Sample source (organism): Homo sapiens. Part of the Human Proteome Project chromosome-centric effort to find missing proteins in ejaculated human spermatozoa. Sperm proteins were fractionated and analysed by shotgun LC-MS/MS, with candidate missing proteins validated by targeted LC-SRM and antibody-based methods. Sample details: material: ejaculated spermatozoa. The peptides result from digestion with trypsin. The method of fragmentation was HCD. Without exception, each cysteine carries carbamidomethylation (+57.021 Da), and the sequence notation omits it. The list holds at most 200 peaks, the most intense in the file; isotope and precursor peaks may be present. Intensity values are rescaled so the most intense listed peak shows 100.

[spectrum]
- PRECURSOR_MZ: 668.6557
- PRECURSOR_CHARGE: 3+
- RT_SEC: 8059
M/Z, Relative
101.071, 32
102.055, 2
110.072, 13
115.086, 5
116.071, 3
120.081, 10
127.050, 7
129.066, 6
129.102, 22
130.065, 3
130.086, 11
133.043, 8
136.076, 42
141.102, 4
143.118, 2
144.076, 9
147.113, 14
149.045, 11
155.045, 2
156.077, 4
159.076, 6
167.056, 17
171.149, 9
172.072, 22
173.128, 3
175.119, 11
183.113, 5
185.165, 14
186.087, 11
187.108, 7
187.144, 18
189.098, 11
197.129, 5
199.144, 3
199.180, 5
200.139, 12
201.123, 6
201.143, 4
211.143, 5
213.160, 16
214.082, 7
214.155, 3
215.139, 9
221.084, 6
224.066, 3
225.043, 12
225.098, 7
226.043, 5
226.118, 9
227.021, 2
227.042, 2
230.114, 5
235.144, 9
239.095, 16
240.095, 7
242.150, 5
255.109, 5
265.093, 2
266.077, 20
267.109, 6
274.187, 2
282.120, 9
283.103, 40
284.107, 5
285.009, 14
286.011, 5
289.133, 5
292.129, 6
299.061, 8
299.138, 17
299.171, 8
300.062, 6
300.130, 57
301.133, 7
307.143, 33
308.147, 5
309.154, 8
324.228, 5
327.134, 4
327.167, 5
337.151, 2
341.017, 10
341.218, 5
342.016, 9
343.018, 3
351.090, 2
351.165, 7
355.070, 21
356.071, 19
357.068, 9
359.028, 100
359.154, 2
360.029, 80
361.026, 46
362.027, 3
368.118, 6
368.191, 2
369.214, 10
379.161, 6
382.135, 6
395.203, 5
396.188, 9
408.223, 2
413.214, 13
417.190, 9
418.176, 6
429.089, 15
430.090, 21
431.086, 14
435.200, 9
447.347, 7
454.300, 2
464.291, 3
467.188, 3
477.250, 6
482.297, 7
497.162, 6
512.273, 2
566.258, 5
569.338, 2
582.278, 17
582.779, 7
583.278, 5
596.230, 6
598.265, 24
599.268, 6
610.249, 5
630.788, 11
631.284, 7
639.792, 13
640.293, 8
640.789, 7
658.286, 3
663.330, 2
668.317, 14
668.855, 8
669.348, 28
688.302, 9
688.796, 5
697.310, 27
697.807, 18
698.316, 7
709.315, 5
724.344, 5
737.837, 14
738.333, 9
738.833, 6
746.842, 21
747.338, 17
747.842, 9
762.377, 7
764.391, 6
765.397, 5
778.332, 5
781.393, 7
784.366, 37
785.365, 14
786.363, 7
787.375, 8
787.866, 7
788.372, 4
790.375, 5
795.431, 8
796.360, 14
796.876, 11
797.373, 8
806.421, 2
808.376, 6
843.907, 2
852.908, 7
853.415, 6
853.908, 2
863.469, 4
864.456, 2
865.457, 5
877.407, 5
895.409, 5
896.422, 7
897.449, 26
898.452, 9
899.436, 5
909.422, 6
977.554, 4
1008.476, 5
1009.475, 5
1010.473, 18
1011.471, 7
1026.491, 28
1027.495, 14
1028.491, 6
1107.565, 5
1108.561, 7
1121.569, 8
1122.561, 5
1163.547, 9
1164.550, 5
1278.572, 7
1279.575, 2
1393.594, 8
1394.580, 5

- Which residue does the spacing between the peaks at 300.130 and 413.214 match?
  Peak-to-peak difference 113.084; matches leucine or isoleucine (L/I), residue mass 113.084.

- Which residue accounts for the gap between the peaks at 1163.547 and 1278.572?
  The interval measures 115.025 and matches asparagine (N) with deamidation, residue mass 115.027.

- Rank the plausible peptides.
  {"NGQLVVDN[+0.9840]HEISVYQCK": "near certain, 99%"}

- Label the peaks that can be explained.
  147.113: y1, 307.143: y2, 435.200: y3, 598.265: y4, 784.366: y6, 897.449: y7, 1026.491: y8, 1163.547: y9, 582.278: y9^2, 1278.572: y10, 639.792: y10^2, 1393.594: y11, 697.310: y11^2, 746.842: y12^2, 852.908: y14^2, 172.072: b2, 300.130: b3, 413.214: b4, 129.102: y1-H2O, 130.086: y1-NH3, 289.133: y2-H2O, 417.190: y3-H2O, 418.176: y3-NH3, 1008.476: y8-H2O, 1009.475: y8-NH3, 630.788: y10-H2O^2, 688.302: y11-H2O^2, 737.837: y12-H2O^2, 787.375: y13-H2O^2, 787.866: y13-NH3^2, 843.907: y14-H2O^2, 155.045: b2-NH3, 282.120: b3-H2O, 283.103: b3-NH3, 395.203: b4-H2O, 396.188: b4-NH3, 144.076: a2, 171.149: int VV-CO, 173.128: int IS-CO, 183.113: int IS-H2O, 185.165: int LV-CO, 186.087: int GQ, 187.108: int SV, 199.144: int VV, 201.123: int IS, 213.160: int LV, 214.155: int QL-CO, 242.150: int QL, 267.109: int HE, 292.129: int YQ, 299.171: int GQL, 341.218: int QLV, 368.118: int DN[+0.9840]H, 382.135: int N[+0.9840]HE, 467.188: int VDN[+0.9840]H, 497.162: int DN[+0.9840]HE, 101.071: imm Q, 102.055: imm E, 110.072: imm H, 133.043: imm C(cam), 136.076: imm Y, 284.107: b3-NH3 iso1, 301.133: b3 iso1, 308.147: y2 iso1, 582.779: y9^2 iso1, 583.278: y9^2 iso2, 599.268: y4 iso1, 640.293: y10^2 iso1, 640.789: y10^2 iso2, 697.807: y11^2 iso1, 698.316: y11^2 iso2, 738.333: y12-H2O^2 iso1, 738.833: y12-H2O^2 iso2, 747.338: y12^2 iso1, 747.842: y12^2 iso2, 785.365: y6 iso1, 786.363: y6 iso2, 788.372: y13-NH3^2 iso1, 853.415: y14^2 iso1, 898.452: y7 iso1, 1027.495: y8 iso1, 1028.491: y8 iso2, 1164.550: y9 iso1, 1279.575: y10 iso1